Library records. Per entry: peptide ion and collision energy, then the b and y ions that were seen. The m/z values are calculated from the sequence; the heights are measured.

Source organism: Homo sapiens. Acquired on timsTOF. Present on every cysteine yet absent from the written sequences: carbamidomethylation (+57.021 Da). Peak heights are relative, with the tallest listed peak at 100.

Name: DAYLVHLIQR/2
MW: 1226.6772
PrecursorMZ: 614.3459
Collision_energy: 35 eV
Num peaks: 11
350.135 100 b3
416.262 31 y3
463.219 20 b4
529.346 19 y4
562.287 6 b5
666.405 88 y5
699.346 21 b6
765.473 47 y6
812.430 8 b7
878.557 21 y7
1041.620 12 y8

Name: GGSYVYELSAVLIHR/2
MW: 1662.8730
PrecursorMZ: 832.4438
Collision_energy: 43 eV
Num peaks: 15
312.178 20 y2
365.146 48 b4
425.262 42 y3
464.214 43 b5
538.346 40 y4
627.277 54 b6
637.414 46 y5
708.452 38 y6
756.320 48 b7
795.484 100 y7
908.568 51 y8
1037.610 33 y9
1126.542 13 b11
1200.674 34 y10
1299.742 41 y11

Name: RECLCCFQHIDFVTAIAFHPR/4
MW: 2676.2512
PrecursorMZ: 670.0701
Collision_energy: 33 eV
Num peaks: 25
272.172 16 y2
314.172 42 y5²⁺
370.714 57 y6²⁺
409.231 31 y3
446.182 16 b3
456.756 51 y8²⁺
556.299 51 y4
559.266 29 b4
627.336 68 y5
637.338 27 y11²⁺
646.260 34 b9²⁺
719.296 5 b5
740.420 22 y6
760.316 100 b11²⁺
811.457 48 y7
826.439 57 y14²⁺
833.850 88 b12²⁺
879.327 22 b6
883.384 11 b13²⁺
912.505 26 y8
933.908 38 b14²⁺
969.426 32 b15²⁺
1026.395 20 b7
1061.487 34 b17²⁺
1291.513 10 b9